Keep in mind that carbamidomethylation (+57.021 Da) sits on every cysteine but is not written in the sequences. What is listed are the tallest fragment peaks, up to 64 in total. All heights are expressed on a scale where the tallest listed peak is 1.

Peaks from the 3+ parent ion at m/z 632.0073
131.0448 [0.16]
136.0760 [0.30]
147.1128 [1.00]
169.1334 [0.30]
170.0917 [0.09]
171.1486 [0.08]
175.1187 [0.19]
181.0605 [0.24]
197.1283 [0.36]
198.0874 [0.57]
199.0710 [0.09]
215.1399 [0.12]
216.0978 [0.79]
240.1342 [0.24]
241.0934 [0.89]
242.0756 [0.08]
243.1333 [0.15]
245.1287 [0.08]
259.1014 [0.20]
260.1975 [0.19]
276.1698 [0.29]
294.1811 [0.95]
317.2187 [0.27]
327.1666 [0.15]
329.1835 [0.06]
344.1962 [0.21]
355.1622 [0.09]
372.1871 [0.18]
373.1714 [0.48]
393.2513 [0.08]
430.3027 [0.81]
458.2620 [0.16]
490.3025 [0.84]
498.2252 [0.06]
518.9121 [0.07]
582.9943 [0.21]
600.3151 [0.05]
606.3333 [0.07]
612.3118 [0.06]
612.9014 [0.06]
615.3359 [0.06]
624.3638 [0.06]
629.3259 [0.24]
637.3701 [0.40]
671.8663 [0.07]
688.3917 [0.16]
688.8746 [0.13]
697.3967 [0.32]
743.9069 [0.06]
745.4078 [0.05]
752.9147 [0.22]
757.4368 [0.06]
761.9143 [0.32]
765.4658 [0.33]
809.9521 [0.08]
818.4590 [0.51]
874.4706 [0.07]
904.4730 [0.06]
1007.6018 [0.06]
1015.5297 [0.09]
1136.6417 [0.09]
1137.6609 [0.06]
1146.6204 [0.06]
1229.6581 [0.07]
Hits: {"(+43.01)-SQLEEKENKKFPVFK": 0.99}
Formula: C86H136N22O26; Precursor error: +0.2 ppm; Share of listed intensity explained: 58%; Bond coverage: 12 of 14; From protein: Cystatin-B (CSTB, P04080); Residues: 25-39; Measured neutral mass: 1893.000 Da
What each peak is: [(131.0448, "b1"), (147.1128, "y1"), (197.1283, "y3^2"), (215.1399, "int(LE-28)"), (241.0934, "b2-18"), (242.0756, "b2-17"), (243.1333, "int(LE)"), (245.1287, "int(FP)"), (259.1014, "b2"), (276.1698, "y2-18"), (294.1811, "y2"), (344.1962, "a3"), (355.1622, "b3-17"), (372.1871, "b3"), (393.2513, "y3"), (490.3025, "y4"), (624.3638, "y10-17^2"), (629.3259, "b10^2"), (637.3701, "y5"), (688.3917, "y11-18^2"), (688.8746, "y11-17^2"), (697.3967, "y11^2"), (752.9147, "y12-18^2"), (761.9143, "y12^2"), (765.4658, "y6"), (809.9521, "y13-17^2"), (818.4590, "y13^2"), (1007.6018, "y8"), (1136.6417, "y9")]

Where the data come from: The sample was prepared from Homo sapiens. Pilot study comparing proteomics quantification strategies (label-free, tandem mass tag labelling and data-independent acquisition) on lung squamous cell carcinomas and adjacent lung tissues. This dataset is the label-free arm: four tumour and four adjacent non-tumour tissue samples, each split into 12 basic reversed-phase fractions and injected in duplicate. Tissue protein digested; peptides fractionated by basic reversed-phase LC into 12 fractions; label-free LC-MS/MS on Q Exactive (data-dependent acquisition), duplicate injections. Sample details: material: lung tissue; clinical group: adjacent non-tumor lung; method: label-free LC-MS/MS, Q Exactive, basic reversed-phase fractionation; fraction: bRPLC fraction 03. The proteins had been digested by trypsin. Ion dissociation was performed by HCD.